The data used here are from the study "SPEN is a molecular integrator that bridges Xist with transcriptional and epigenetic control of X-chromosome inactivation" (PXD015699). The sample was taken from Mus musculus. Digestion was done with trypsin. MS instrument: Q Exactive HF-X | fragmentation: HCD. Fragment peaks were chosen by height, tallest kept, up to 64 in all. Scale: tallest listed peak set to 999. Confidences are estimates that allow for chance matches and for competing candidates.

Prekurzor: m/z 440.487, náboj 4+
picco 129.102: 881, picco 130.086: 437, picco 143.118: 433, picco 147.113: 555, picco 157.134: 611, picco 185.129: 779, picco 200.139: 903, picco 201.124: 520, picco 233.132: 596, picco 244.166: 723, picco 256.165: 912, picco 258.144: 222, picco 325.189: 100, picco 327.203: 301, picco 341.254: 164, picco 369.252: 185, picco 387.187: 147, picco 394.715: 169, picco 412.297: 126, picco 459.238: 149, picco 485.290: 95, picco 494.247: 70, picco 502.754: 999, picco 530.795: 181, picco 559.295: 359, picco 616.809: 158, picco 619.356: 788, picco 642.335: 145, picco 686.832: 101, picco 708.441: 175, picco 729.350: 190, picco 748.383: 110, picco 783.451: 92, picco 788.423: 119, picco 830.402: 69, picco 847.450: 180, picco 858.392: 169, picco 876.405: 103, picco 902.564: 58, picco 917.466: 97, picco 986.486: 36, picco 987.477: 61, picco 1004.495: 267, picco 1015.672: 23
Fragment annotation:
mz,ion
147.113,y1 +K
788.423,y6
394.715,y6++
917.466,y7 +E
459.238,y7++
1004.495,y8 +S
502.754,y8++
559.295,y9++ +I
616.809,y10++ +D
185.129,b2 +LA
256.165,b3 +A
369.252,b4 +L
129.102,y1-H2O
130.086,y1-NH3
258.144,y2-H2O
387.187,y3-NH3
986.486,y8-H2O
987.477,y8-NH3
686.832,y12-H2O++
157.134,a2
341.254,a4
201.124,IS internal
327.203,AALA internal
Rank 1: LAALASDISEDRLQEK
Assignment confidence: near certain, 99%
Molecular formula: C74H127N21O28 | Monoisotopic mass: 1757.9159 Da | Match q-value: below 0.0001 | From protein: Nuclear pore complex protein Nup133 (Nup133, Q8R0G9) | Observed mass: 1757.919 Da